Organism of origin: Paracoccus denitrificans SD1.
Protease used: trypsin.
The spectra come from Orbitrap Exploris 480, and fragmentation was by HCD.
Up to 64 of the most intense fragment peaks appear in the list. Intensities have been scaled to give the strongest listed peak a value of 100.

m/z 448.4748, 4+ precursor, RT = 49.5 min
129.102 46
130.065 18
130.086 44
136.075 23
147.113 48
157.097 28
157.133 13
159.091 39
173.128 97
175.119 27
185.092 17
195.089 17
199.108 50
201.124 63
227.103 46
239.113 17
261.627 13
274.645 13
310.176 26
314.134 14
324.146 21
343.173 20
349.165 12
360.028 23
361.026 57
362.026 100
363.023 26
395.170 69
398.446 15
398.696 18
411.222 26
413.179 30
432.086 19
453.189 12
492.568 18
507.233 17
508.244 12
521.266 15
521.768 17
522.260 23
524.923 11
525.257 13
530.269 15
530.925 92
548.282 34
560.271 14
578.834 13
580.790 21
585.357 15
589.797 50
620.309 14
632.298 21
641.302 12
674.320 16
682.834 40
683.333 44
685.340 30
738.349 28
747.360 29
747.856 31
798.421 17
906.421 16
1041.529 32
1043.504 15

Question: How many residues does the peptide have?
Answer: 14 residues in total.

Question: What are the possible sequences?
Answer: ISPEWHGWLHHTYK (confident, 99%)

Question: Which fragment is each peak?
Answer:
- 129.102: y1-H2O
- 130.086: y1-NH3
- 136.075: immonium Y
- 147.113: y1
- 157.097: int SP-CO
- 159.091: immonium W
- 173.128: a2
- 185.092: int SP
- 195.089: int HG
- 199.108: int PE-CO
- 201.124: b2
- 227.103: int PE
- 239.113: int HT
- 274.645: y4++
- 310.176: y2
- 314.134: int SPE
- 324.146: int WH
- 343.173: y5++
- 395.170: int PEW-H2O
- 398.446: y12++++
- 398.696: y12++++ 13C
- 411.222: y3
- 413.179: int PEW
- 453.189: int EWH
- 521.266: y8++
- 521.768: y8++ 13C
- 530.269: y4-H2O
- 530.925: y12+++
- 548.282: y4
- 580.790: y9-H2O++
- 589.797: y9++
- 674.320: y10-NH3++
- 682.834: y10++
- 683.333: y10++ 13C
- 685.340: y5
- 738.349: y11-H2O++
- 747.360: y11++
- 747.856: y11++ 13C
- 798.421: y6
- 1041.529: y8